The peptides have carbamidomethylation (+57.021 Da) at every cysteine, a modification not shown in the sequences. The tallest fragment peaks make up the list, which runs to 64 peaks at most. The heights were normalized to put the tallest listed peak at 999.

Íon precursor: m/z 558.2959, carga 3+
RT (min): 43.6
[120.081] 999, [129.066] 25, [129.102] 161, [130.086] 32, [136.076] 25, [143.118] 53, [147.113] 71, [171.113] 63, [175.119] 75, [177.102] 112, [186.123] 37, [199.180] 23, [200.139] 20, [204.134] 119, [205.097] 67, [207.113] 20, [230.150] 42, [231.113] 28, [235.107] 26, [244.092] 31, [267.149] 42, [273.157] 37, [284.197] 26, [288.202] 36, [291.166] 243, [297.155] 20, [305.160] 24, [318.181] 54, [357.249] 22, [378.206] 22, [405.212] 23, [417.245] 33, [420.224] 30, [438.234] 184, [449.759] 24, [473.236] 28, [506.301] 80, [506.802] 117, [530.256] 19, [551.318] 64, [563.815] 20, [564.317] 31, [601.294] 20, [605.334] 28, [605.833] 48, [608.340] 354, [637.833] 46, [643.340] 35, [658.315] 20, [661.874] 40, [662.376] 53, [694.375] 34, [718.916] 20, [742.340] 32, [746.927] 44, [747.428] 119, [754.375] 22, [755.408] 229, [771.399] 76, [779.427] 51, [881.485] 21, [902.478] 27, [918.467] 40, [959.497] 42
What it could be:
1. TKENIGAGFFGLFSGK - very strong, 99%
Modified residues: none
Elemental formula: C78H117N19O22
Monoisotopic mass: 1671.8621 Da
Error: +2.3 ppm
Matched intensity: 73%
Bond coverage: 12 of 15
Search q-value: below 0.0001
Species: Aliivibrio salmonicida
Residues the ladder does not order: T1-K2, E3-N4, I5-G6
Identified fragments: 147.113 y1, 204.134 y2, 291.166 y3, 438.234 y4, 551.318 y5, 608.340 y6, 755.408 y7, 378.206 y7^2+, 902.478 y8, 959.497 y9, 230.150 b2, 473.236 b4, 643.340 b6, 771.399 b8, 918.467 b9, 129.102 y1-H2O, 130.086 y1-NH3, 186.123 y2-H2O, 273.157 y3-H2O, 420.224 y4-H2O, 754.375 b8-NH3, 129.066 int(GA), 143.118 int(IG-CO), 171.113 int(IG), 177.102 int(GF-CO), 205.097 int(GF), 207.113 int(FS-CO), 235.107 int(FS), 244.092 int(EN), 318.181 int(FGL), 405.212 int(GLFS), 120.081 Imm-F

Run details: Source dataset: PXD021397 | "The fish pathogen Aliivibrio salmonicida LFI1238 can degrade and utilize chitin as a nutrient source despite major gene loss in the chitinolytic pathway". The sample under study is from Aliivibrio salmonicida LFI1238. Sample conditions: strain: LFI1238; medium: minimal medium with 1% beta-chitin as sole carbon source; time: mid-exponential phase. Cleaved with trypsin. MS/MS on Q Exactive, fragmentation by HCD.